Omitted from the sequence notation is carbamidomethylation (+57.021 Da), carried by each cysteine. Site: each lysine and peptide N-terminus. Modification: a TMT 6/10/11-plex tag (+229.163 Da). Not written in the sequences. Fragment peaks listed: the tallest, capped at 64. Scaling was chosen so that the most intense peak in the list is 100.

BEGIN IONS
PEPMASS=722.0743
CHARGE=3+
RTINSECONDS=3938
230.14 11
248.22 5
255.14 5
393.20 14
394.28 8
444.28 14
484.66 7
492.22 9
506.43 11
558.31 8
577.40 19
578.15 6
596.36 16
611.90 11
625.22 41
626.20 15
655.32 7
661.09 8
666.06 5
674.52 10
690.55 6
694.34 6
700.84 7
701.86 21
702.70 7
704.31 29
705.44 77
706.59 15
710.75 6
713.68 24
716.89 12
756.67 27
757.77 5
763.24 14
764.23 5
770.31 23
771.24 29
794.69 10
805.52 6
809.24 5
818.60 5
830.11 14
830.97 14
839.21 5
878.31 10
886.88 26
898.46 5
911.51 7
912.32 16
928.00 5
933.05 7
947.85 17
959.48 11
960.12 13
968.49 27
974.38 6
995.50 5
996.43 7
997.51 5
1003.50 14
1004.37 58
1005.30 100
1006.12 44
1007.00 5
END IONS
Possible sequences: {"YLAWYQQKPGQAPR": 0.99}
PTMs: only the fixed ones
Monoisotopic mass: 2163.1995 Da
Error: +0.7 ppm
Backbone bonds with an ion: 8 of 13
Peptide ends: one end was not made by the enzyme
Order not fixed by the main ion series: Y5-Q7, P9-Q11, A12-P13
Identified fragments: [(625.22, "y6"), (886.88, "y13++"), (770.31, "b8++"), (701.86, "y10++"), (577.40, "b3"), (626.20, "y6 iso1"), (763.24, "b4"), (830.11, "y12++"), (393.20, "b1"), (506.43, "b2"), (794.69, "y11++"), (492.22, "y7++"), (911.51, "b11++"), (995.50, "b13++"), (764.23, "b4 iso1"), (255.14, "y2-NH3"), (898.46, "a5")]

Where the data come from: Source organism: Homo sapiens. Conditions of this sample: material: bronchoalveolar lavage fluid supernatant; mixed groups: active TB pretreatment and end of treatment in one TMT set; extract: albumin and IgG depleted, C18 StageTip fractionated peptides; fraction: fraction 10. The proteins underwent trypsin digestion. Data were collected with CID fragmentation on Orbitrap Fusion Lumos. Low-resolution MS/MS; allow 0.5 m/z on fragment masses.